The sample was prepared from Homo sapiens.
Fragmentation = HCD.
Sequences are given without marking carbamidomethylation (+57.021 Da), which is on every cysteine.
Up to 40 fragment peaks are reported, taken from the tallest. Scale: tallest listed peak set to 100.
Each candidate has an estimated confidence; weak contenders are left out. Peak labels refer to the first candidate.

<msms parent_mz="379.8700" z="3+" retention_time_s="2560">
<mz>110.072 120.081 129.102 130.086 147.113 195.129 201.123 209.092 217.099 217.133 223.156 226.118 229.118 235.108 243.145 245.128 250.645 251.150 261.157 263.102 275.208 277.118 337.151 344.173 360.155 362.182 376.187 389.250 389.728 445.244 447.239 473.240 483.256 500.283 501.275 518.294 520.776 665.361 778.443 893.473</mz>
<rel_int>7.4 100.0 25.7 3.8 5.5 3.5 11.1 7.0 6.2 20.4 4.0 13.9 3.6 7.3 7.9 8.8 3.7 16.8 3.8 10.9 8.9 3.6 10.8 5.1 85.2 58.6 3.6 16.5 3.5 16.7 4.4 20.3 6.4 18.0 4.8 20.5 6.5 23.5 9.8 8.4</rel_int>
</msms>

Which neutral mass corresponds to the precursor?
First m/z − 1.00728, then × 3: 1136.588 Da.

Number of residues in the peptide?
9 residues long.

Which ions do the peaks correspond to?
147.113: y1
275.208: y2
389.250: y3
195.129: y3++
518.294: y4
665.361: y5
778.443: y6
389.728: y6++
893.473: y7
447.239: y7++
520.776: y8++
245.128: b2
360.155: b3
473.240: b4
129.102: y1-H2O
130.086: y1-NH3
500.283: y4-H2O
250.645: y4-H2O++
217.133: a2
445.244: a4
201.123: internal DL-CO
229.118: internal DL
235.108: internal FD-CO
243.145: internal NK
261.157: internal LF
263.102: internal FD
277.118: internal FE
376.187: internal FDL
120.081: immonium F

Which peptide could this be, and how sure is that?
PFDLFENKK (99%)

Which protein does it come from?
Heat shock protein HSP 90-beta (HSP90AB1, P08238), residues 340 to 348; the same sequence is also encoded elsewhere (other genes: 1).

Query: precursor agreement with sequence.
The calculated m/z is 379.8695, so the error is +1.4 ppm.

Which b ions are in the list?
b2, b3 and b4.